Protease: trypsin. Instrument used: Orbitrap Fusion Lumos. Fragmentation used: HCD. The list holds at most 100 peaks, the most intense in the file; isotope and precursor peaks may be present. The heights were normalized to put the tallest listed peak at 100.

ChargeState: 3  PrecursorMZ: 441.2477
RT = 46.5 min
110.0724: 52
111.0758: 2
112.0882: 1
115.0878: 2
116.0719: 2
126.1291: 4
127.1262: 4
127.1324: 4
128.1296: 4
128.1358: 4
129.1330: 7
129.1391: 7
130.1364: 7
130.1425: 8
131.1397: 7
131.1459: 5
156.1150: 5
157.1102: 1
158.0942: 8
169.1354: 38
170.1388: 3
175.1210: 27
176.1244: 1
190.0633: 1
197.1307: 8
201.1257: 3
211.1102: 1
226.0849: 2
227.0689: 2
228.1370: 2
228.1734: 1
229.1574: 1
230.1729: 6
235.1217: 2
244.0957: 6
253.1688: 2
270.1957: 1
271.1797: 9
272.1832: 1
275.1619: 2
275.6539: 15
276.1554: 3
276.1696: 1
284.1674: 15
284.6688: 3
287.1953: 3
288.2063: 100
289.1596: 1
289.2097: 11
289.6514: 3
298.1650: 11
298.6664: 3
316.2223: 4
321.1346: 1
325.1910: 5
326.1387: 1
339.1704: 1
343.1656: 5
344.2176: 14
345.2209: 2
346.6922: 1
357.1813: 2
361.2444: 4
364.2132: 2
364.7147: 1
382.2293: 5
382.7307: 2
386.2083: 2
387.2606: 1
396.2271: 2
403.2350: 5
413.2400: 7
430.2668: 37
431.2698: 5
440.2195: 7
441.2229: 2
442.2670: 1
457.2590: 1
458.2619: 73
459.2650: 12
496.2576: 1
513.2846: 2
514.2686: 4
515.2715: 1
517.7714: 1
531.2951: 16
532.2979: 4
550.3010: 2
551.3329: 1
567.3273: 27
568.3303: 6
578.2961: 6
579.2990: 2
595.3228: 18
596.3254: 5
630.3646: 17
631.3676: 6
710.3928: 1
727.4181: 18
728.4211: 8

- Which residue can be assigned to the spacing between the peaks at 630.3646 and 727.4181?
  A gap of 97.0535 fits proline (P), residue mass 97.0528.

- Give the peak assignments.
  175.12 (y(1)), 288.21 (y(2)), 403.24 (y(3)), 531.30 (y(4)), 630.36 (y(5)), 727.42 (y(6)), 364.21 (y(6)^2+), 287.20 (b(1)), 344.22 (b(2)), 458.26 (b(3)), 595.32 (b(4)), 298.17 (b(4)^2+), 346.69 (b(5)^2+), 396.23 (b(6)^2+), 517.77 (b(8)^2+), 157.11 (y(1)-18), 158.09 (y(1)-17), 270.20 (y(2)-18), 271.18 (y(2)-17), 386.21 (y(3)-17), 513.28 (y(4)-18), 514.27 (y(4)-17), 710.39 (y(6)-17), 578.30 (b(4)-17), 289.16 (b(4)-18^2+), 289.65 (b(4)-17^2+), 316.22 (a(2)), 430.27 (a(3)), 567.33 (a(4)), 169.14 (int PV-28), 197.13 (int PV), 228.14 (int VQ), 235.12 (int HP), 244.10 (int QD), 325.19 (int PVQ), 343.17 (int VQD), 357.18 (int QDL), 440.22 (int PVQD), 110.07 (immonium H), 112.09 (immonium R-17), 230.17 (cleaved tag), 126.13 (reporter), 127.13 (reporter), 127.13 (reporter), 128.13 (reporter), 128.14 (reporter), 129.13 (reporter), 129.14 (reporter), 130.14 (reporter), 130.14 (reporter), 131.14 (reporter), 131.15 (reporter), 111.08 (immonium H M+1), 170.14 (int PV-28 M+1), 176.12 (y(1) M+1), 272.18 (y(2)-17 M+1), 289.21 (y(2) M+1), 298.67 (b(4)^2+ M+1), 345.22 (b(2) M+1), 364.71 (y(6)^2+ M+1), 431.27 (a(3) M+1), 441.22 (int PVQD M+1), 459.27 (b(3) M+1), 515.27 (y(4)-17 M+1), 532.30 (y(4) M+1), 568.33 (a(4) M+1), 579.30 (b(4)-17 M+1), 596.33 (b(4) M+1), 631.37 (y(5) M+1), 728.42 (y(6) M+1)

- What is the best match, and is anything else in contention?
  1) [TMT6plex]-GGNHPVQDLR (high, 99%)

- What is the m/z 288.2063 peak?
  The peak at m/z 288.2063 is y(2): the last 2 residues (LR), charge 1+.

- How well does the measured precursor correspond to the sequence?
  Computed m/z 441.2440, giving +8.4 ppm error.